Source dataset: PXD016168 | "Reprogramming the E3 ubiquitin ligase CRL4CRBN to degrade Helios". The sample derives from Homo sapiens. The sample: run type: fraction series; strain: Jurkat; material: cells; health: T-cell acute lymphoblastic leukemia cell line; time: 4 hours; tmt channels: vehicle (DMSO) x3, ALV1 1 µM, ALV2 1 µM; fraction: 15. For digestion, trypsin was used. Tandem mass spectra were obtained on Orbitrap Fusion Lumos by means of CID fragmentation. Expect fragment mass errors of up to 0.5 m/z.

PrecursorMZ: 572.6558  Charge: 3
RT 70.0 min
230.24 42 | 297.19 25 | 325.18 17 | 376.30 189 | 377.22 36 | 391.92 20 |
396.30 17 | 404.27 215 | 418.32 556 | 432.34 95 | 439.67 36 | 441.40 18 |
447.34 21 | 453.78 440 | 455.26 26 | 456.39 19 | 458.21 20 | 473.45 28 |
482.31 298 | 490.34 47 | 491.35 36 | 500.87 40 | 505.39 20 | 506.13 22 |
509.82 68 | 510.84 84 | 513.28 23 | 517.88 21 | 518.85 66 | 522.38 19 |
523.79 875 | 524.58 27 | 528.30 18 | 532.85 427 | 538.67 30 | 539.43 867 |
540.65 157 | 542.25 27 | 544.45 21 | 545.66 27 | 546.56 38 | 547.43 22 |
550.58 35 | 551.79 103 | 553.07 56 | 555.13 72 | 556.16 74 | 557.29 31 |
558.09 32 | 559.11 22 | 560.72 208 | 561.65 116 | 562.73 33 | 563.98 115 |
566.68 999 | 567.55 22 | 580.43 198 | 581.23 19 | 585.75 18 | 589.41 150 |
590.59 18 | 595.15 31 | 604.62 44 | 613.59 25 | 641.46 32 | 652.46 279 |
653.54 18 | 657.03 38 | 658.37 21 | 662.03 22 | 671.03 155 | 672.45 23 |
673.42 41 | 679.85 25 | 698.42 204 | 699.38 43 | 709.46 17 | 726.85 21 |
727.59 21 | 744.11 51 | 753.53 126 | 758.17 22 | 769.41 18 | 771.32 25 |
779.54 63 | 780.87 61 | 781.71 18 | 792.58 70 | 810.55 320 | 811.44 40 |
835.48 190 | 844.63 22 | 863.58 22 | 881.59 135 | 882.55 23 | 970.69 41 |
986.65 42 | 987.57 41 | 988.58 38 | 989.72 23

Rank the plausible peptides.
[TMT6plex]-FTYGHAGTIYK[TMT6plex] [confident, 99%]

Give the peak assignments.
376.30 -> y1, 539.43 -> y2, 652.46 -> y3, 753.53 -> y4, 810.55 -> y5, 881.59 -> y6, 509.82 -> y7(2+), 641.46 -> b3, 698.42 -> b4, 835.48 -> b5, 418.32 -> b5(2+), 453.78 -> b6(2+), 482.31 -> b7(2+), 532.85 -> b8(2+), 589.41 -> b9(2+), 671.03 -> b10(2+), 432.34 -> y6-H2O(2+), 523.79 -> b8-H2O(2+), 580.43 -> b9-H2O(2+), 566.68 -> parent-H2O(3+), 653.54 -> y3 13C, 699.38 -> b4 13C, 811.44 -> y5 13C, 882.55 -> y6 13C

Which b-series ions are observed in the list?
b3, b4, b5, b6, b7, b8, b9 and b10.

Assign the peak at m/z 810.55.
The ion y5 accounts for m/z 810.55: the last 5 residues (GTIYK), charge 1+.

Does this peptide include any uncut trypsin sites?
Count: 0.

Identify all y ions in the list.
y1, y2, y3, y4, y5, y6 and y7.